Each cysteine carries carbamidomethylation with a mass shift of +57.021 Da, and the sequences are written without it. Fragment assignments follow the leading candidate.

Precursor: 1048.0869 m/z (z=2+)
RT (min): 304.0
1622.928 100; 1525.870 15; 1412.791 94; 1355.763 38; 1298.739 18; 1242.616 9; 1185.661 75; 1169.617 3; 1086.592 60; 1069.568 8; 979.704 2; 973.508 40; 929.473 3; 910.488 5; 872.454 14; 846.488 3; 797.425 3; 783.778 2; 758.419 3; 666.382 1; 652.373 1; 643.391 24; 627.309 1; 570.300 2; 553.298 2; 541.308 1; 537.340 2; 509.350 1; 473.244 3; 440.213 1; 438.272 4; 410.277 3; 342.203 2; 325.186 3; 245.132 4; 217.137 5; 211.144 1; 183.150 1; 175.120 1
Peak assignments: {"y_1 +R": 175.120, "y_6": 643.391, "y_7 +D": 758.419, "y_8 +N": 872.454, "y_9 +T": 973.508, "y_10 +L": 1086.592, "y_11 +V": 1185.661, "y_12 +I": 1298.739, "y_13 +G": 1355.763, "y_14 +G": 1412.791, "y_15 +L": 1525.870, "y_16 +P": 1622.928, "b_2 +ML": 245.132, "b_4 +LD": 473.244, "b_5 +P": 570.300, "b_8 +LGG": 797.425, "y_10-NH3": 1069.568, "a_2": 217.137, "internal-PL-CO": 183.150, "internal-PL": 211.144, "internal-PLGG": 325.186, "internal-LLD": 342.203, "internal-PLGGI": 438.272, "internal-PLGGIV": 537.340}
Interpretation: MLLDPLGGIVLTNDGNAILR [99%]
Mods: none
Molecular formula: C92H159N25O28S
Precursor mass error: +4.1 ppm
Backbone bonds with an ion: 13 of 19
Protein match: T-complex protein 1 subunit gamma (BN1205_043850, B9Q045)
Position in protein: 50-69
Observed mass: 2094.159 Da
Residues whose order the peaks leave open: M1-L2, L3-D4, G15-L19

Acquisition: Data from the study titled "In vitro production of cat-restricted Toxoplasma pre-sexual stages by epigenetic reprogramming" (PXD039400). Species listed for the study: Homo sapiens and Toxoplasma gondii RH. Recorded for this sample: strain: RH AP2XII-1 mAID / AP2XI-2 mAID; material: infected human foreskin fibroblast cells; genotype: AP2XII-1 and AP2XI-2 conditional double knockdown (auxin-inducible degron); treatment: indole-3-acetic acid (AP2 depletion); time: 48 h; medium: DMEM with 10% fetal bovine serum. Protease for the digest: trypsin. The measurements were made on Q Exactive HF.